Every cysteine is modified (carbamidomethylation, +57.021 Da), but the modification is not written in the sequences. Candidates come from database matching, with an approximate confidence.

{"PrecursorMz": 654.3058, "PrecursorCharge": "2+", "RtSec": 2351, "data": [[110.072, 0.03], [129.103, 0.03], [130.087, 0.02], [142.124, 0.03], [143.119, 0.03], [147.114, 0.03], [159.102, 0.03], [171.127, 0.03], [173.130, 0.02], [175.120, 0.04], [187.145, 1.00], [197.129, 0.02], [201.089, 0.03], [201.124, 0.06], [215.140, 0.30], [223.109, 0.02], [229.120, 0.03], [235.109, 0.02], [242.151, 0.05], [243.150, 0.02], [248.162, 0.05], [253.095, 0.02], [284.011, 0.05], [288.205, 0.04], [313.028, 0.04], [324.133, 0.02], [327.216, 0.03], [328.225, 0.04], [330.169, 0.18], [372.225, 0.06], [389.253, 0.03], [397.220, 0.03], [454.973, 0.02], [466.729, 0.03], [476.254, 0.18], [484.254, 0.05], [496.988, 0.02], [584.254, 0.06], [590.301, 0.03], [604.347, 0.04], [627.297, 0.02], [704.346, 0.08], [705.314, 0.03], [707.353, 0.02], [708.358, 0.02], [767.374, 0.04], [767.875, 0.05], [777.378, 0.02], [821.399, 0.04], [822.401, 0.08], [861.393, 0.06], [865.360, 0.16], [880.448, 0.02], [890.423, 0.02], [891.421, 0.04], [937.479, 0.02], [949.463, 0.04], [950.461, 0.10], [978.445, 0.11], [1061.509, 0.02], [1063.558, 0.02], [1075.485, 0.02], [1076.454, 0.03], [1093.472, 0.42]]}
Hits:
1. TIDLCN(+0.98)NPMTK	0.95
Modifications: deamidation on N6; Calculated mass: 1306.5897 Da; Explained intensity: 61%; Protein: UDP-glucose:glycoprotein glucosyltransferase 1 (UGGT1, Q9NYU2); Protein positions: 1489-1499; Precursor neutral mass: 1306.597 Da; Residues whose order the peaks leave open: T1-I2, C5-N6, P8-M9
Ions assigned: 187.145 -> a2, 1093.472 -> y9, 215.140 -> b2, 330.169 -> b3, 476.254 -> y4, 865.360 -> y7, 978.445 -> y8, 201.124 -> int(ID-CO), 248.162 -> y2, 1076.454 -> y9-NH3, 129.103 -> y1-H2O, 229.120 -> int(ID), 147.114 -> y1, 590.301 -> y5, 130.087 -> y1-NH3, 197.129 -> b2-H2O

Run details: The sample material stems from Homo sapiens. The digest was prepared with trypsin. Ions fragmented via HCD.